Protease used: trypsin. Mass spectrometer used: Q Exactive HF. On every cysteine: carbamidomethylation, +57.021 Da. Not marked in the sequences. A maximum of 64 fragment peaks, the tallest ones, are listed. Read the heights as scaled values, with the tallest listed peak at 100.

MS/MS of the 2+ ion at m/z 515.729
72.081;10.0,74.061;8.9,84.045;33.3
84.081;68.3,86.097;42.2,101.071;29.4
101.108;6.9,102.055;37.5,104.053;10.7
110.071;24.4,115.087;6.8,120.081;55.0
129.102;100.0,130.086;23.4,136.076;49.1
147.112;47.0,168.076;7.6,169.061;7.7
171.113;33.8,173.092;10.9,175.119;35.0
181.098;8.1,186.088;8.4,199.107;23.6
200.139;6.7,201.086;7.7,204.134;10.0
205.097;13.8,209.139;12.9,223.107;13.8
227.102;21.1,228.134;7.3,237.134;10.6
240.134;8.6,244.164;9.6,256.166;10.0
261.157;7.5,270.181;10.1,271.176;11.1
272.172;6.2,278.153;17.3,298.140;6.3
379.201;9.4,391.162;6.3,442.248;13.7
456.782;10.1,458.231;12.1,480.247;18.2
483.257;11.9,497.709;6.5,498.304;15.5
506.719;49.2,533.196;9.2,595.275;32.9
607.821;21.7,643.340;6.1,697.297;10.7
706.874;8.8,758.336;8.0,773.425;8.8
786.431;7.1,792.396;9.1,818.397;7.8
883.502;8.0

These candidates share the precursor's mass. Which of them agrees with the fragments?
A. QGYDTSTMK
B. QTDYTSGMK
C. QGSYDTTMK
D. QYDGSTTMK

Option C. Counting the matched b and y ions gives 4 for A, 2 for B, 8 for C and 4 for D.

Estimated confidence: very high
Peak annotations: 74.061: imm(T); 84.045: imm(Q-17); 84.081: imm(K-17); 101.071: a1; 101.108: imm(K); 104.053: imm(M); 129.102: y1-18; 130.086: y1-17; 136.076: imm(Y); 147.112: y1; 168.076: b2-18; 169.061: b2-17; 186.088: b2; 278.153: y2; 298.140: y5^2; 379.201: y3; 480.247: y4; 506.719: p-18^2; 533.196: b5-18; 595.275: y5; 758.336: y6